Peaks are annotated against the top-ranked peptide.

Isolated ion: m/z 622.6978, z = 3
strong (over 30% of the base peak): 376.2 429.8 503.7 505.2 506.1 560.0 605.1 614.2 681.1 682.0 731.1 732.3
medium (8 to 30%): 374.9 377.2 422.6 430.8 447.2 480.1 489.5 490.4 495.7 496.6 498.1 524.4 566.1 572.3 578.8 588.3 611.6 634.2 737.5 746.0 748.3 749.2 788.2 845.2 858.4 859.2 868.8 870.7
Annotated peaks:
y1	376.2
y1 isotope	377.2
b6^2+	429.8
b7^2+	503.7
y2	505.2
b8^2+	560.0
y8^2+	614.2
y3	634.2
b10^2+	681.1
b11^2+	746.0
y4	748.3
b6	858.4
Best hit: [+229.1629]-SLPLFAFLNEEK[+229.1629] - 99%
Chemical formula: C83[13C]8H142N16[15N]2O23; Matched intensity: 51%; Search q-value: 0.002; From protein: Myotubularin (MTM1, Q13496); Location: 147-158; Observed mass: 1865.072 Da

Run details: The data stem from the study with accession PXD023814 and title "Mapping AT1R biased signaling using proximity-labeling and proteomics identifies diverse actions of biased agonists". The sample is from Homo sapiens. The sample: material: cells (streptavidin-enriched proximity-labeled proteins); genotype: doxycycline-inducible AT1R-APEX overexpression; extract: biotin-streptavidin enrichment; method: TMT multiplexed labeling, Orbitrap. The peptides result from digestion with trypsin. Fragmentation type: CID. The fragment scans are low resolution (about ±0.5 m/z).